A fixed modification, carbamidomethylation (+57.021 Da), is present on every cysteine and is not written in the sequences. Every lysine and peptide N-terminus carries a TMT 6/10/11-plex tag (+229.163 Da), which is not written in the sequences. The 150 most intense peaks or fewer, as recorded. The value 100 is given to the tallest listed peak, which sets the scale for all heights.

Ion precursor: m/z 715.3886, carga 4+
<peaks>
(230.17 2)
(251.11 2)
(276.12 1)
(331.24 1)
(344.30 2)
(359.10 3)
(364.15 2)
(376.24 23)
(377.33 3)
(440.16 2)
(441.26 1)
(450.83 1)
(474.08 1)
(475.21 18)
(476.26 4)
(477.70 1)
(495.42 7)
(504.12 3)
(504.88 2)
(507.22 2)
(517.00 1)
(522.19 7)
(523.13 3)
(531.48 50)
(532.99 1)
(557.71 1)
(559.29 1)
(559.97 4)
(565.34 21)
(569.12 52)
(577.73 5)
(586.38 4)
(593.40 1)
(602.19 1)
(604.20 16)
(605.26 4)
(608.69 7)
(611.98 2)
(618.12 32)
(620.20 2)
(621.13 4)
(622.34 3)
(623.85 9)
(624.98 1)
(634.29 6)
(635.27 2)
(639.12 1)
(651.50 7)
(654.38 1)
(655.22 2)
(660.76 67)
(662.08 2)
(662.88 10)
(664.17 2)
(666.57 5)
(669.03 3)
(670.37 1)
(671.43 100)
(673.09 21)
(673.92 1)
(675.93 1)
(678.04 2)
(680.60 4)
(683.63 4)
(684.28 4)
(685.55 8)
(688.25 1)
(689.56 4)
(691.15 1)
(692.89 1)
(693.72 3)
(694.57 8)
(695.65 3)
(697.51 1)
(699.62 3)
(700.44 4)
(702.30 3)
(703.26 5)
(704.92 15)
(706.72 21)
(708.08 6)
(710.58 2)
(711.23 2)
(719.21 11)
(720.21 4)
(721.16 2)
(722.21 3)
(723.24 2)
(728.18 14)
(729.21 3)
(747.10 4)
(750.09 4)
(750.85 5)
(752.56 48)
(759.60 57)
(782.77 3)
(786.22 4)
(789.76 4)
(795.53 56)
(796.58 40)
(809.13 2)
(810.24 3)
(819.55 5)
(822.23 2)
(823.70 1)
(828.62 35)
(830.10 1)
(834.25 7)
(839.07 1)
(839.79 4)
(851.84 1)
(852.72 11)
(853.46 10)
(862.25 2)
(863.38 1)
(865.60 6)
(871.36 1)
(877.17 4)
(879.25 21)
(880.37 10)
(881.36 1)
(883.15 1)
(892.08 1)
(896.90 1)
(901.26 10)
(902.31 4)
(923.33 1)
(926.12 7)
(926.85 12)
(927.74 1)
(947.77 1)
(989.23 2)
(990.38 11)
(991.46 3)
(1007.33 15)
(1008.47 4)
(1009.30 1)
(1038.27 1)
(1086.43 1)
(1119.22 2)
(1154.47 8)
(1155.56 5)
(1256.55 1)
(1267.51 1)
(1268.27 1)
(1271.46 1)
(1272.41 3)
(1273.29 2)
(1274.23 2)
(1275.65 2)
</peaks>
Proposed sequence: EPTQSKPDLHLFQCDEVK [0.99]
PTMs: only the fixed ones
Calculated monoisotopic mass: 2857.5253 Da
Cleavages seen: 11 of 17
From protein: Epidermal growth factor receptor kinase substrate 8 (Eps8, Q08509)
Position in protein: 155-172
Organism: Mus musculus
Measured neutral mass: 2857.525 Da
Residues the ladder does not order: E1-K6, P7-D8
Assigned peaks: 671.43 b8(2+), 660.76 b13(3+), 759.60 y10(2+), 795.53 b16(3+), 569.12 b11(3+), 531.48 b10(3+), 752.56 b15(3+), 828.62 b17(3+), 618.12 b12(3+), 376.24 y1, 565.34 b6(2+), 879.25 y5, 475.21 y2, 604.20 y3, 1007.33 y6, 728.18 b9(2+), 926.85 b12(2+), 990.38 b13(2+), 719.21 y4, 852.72 b11(2+), 880.37 y5 13C, 1154.47 y7, 1155.56 y7 13C, 1008.47 y6 13C, 605.26 y3 13C, 476.26 y2 13C, 720.21 y4 13C, 377.33 y1 13C, 504.12 y6(2+)

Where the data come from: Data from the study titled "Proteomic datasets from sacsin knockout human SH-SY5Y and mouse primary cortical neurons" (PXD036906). Organism: Mus musculus. The protein sample was treated with trypsin for digestion. Which fragmentation method? CID. MS2 resolution: low (0.5 m/z tolerance).